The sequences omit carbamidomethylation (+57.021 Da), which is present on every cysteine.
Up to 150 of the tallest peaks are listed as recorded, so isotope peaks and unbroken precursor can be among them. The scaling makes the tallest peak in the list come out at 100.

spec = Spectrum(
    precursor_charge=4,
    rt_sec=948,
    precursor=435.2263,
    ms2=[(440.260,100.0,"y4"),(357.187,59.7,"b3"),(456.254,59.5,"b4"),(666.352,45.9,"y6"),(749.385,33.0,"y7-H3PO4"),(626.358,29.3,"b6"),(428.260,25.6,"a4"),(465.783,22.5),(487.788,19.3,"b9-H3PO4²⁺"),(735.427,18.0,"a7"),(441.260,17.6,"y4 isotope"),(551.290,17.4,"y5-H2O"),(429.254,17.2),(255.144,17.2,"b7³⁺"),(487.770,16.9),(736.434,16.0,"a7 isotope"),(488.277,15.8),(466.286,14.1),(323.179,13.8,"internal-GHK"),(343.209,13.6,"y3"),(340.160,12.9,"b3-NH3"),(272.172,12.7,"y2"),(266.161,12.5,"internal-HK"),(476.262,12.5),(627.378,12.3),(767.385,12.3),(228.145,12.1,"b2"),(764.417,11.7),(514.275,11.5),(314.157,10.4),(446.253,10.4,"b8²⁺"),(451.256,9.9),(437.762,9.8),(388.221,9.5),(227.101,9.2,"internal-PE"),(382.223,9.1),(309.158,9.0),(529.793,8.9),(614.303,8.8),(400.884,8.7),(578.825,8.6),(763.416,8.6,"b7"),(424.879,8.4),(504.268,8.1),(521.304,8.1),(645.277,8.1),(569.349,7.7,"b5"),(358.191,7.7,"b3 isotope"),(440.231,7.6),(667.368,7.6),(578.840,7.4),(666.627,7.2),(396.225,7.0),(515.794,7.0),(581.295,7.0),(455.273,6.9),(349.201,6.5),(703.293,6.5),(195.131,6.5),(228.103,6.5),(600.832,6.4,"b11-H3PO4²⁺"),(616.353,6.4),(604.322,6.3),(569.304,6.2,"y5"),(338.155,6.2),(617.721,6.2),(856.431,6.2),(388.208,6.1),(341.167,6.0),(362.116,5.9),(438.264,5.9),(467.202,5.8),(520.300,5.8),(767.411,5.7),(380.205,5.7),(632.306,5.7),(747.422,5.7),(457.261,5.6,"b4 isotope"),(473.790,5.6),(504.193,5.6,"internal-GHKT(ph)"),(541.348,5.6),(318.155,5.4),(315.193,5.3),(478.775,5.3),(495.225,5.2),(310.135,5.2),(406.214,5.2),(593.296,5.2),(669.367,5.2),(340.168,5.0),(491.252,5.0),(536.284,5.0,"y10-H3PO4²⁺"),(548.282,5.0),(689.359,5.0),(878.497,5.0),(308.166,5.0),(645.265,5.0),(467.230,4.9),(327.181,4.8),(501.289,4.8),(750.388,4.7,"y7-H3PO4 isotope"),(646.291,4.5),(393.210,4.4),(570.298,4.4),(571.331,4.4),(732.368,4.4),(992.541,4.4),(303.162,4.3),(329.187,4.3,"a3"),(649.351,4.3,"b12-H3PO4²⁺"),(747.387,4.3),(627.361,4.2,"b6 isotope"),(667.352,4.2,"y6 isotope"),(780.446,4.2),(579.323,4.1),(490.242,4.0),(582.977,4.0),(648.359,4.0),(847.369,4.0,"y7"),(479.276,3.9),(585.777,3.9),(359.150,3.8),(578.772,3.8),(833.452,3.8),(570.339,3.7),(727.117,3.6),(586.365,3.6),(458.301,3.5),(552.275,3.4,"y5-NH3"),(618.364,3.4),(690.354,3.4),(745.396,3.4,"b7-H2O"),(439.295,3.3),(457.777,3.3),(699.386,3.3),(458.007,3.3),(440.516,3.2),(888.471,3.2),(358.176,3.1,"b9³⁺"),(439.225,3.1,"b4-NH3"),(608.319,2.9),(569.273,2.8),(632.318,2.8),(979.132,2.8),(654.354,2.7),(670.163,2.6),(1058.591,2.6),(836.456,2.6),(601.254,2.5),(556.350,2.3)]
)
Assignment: RAEVLGHKT(ph)PEPAPR
Reliability: almost certain, 99%
Also possible: nothing close
Molecular formula: C72H121N24O24P; Monoisotopic mass: 1736.8723 Da; Mass error: +2.2 ppm; Share of listed intensity explained: 48%; Cleavages seen: 12 of 14; Observed mass: 1736.876 Da; Residues the ladder does not order: R1-A2, P14-R15

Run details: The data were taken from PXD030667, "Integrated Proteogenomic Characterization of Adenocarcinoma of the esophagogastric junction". Sample origin: Homo sapiens. Cleaved with trypsin. Instrument | autoflex.